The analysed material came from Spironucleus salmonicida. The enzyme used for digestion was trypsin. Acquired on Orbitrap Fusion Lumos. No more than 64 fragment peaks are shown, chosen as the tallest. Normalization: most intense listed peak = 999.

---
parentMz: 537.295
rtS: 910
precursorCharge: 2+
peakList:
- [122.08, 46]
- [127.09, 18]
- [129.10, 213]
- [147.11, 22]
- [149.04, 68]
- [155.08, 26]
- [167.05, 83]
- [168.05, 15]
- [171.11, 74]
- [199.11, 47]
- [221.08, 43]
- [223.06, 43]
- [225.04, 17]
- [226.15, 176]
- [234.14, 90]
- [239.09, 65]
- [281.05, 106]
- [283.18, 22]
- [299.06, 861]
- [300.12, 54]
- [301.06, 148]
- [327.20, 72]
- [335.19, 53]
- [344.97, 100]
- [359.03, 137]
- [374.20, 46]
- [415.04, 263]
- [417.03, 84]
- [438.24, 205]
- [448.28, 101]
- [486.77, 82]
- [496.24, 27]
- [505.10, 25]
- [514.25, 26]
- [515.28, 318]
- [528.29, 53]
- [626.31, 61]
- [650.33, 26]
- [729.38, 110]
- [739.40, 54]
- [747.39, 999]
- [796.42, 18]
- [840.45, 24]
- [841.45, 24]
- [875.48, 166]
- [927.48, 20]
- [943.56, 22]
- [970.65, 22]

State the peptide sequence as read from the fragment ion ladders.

The neutral mass calculated from the precursor m/z 537.295 and charge 2+ is 1072.575 Da.

y fragments, read from the C-terminus, starting with one water and one proton (19.018):
y1 147.11: +128.09 = K
y2 234.14: +87.03 = S
y3 335.19: +101.05 = T
y4 448.28: +113.09 = L/I
y6 650.33: +202.05 = a mass that would fit D + S
y7 747.39: +97.06 = P
y8 875.48: +128.09 = K
The last y ion falls 198.10 short of MH+, which corresponds to a mass that would fit P + T

The b series goes from the N-terminus, and its starting value is a proton (1.007):
b2 199.11: +198.10 = a mass that would fit P + T
b3 327.20: +128.09 = K
b ion 626.31: +299.11 = a gap of unknown composition
b ion 739.40: +113.09 = L/I
b ion 840.45: +101.05 = T
b ion 927.48: +87.03 = S
Delta mass, final b ion to full peptide (MH+ minus water): 128.09 = K

Reading, N- to C-terminus: [gap 198.10]KP[gap 202.05]LTSK (unresolved stretches are given as masses). L stands for leucine or isoleucine, which have the same mass.

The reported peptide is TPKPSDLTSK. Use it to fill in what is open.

Gap 198.10 -> TP (198.100)
Gap 202.05 -> SD (202.059)
Peptide mass: 1072.576 Da (calculated).

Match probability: 99%
Interpreted peaks: 129.10 (y1-H2O); 147.11 (y1); 171.11 (a2); 199.11 (b2); 226.15 (int PK); 234.14 (y2); 300.12 (int PSD); 327.20 (b3); 335.19 (y3); 374.20 (y7(2+)); 438.24 (y8(2+)); 448.28 (y4); 486.77 (y9(2+)); 514.25 (int PSDLT); 528.29 (p-H2O(2+)); 626.31 (b6); 650.33 (y6); 729.38 (y7-H2O); 739.40 (b7); 747.39 (y7); 840.45 (b8); 841.45 (b8 M+1); 875.48 (y8); 927.48 (b9)